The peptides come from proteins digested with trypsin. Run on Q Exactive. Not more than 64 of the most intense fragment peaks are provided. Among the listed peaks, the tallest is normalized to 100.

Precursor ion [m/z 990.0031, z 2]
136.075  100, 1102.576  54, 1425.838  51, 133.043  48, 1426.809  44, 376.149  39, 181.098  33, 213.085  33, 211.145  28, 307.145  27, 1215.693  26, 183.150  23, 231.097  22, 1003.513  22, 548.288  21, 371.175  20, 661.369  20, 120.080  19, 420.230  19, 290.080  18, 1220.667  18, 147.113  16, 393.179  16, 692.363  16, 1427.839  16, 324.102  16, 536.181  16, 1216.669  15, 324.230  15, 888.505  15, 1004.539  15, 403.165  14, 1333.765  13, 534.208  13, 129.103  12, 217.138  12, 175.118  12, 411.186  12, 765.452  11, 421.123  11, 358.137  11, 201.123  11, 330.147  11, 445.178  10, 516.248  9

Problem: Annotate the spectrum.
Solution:
147.113	y1 +K
307.145	y2 +C[+57.0215]
420.230	y3 +L
548.288	y4 +Q
661.369	y5 +L
888.505	y7 +NL
1003.513	y8 +D
1102.576	y9 +V
1215.693	y10 +I
1425.838	y12 +PL
231.097	b2 +ET
129.103	y1-H2O
213.085	b2-H2O
376.149	b3-H2O
536.181	b4-H2O
183.150	int. PL-CO
211.145	int. PL
324.102	int. YC[+57.0215]
324.230	int. PLI
371.175	int. C[+57.0215]PL
133.043	imm. C(cam)
136.075	imm. Y

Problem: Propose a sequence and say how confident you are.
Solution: ETYC[+57.0215]PLIVDNLLQLC[+57.0215]K (prob. 99%)

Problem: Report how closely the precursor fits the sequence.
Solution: Using the theoretical m/z of 990.0025, one obtains an error of +0.6 ppm.

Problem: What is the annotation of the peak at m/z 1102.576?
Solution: Identity of m/z 1102.576: y9 - the last 9 residues (VDNLLQLCK), charge 1+.

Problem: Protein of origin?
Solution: Large ribosomal subunit protein mL37 (Mrpl37, Q6AXT0), residues 174 to 189.